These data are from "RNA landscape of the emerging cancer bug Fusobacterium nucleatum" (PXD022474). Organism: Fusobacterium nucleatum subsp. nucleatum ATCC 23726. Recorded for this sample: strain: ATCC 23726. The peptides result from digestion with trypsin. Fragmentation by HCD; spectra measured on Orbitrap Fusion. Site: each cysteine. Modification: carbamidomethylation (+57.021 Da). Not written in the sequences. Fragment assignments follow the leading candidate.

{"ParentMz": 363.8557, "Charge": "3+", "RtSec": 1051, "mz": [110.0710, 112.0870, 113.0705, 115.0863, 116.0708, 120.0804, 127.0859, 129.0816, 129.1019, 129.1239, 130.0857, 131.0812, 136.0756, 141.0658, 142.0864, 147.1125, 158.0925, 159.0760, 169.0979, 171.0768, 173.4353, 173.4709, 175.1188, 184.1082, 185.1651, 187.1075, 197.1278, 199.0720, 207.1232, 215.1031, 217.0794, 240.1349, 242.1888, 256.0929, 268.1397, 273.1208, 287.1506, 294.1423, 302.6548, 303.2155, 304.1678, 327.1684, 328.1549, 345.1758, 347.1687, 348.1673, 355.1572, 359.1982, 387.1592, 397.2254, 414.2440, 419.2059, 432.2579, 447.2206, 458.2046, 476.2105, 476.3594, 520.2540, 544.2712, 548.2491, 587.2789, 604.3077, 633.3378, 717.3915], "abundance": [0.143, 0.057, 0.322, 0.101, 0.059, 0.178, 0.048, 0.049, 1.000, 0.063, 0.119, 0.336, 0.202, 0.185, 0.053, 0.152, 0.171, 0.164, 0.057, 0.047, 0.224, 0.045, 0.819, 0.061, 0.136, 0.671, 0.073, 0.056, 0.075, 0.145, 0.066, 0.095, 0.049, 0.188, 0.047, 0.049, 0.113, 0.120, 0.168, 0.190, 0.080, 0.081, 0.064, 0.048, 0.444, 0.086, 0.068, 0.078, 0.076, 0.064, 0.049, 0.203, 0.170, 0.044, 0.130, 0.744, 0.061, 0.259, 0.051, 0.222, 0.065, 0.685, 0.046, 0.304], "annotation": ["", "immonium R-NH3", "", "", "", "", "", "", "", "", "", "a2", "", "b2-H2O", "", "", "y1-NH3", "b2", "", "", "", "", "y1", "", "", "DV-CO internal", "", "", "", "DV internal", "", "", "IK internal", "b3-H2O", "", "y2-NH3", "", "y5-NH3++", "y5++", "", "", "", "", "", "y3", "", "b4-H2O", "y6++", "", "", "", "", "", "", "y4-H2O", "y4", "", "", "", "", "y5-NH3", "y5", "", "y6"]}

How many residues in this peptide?
10 residues in total.

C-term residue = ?
Arginine [R].

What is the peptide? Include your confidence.
1) GTDVIKEGDR, probability 0.99

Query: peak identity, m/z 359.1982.
The peak at m/z 359.1982 is y6++: the last 6 residues (IKEGDR), charge 2+.

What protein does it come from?
Trk system potassium uptake protein TrkA (trkA, D5RB08), residues 424 to 433.

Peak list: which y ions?
y1, y3, y4, y5 and y6.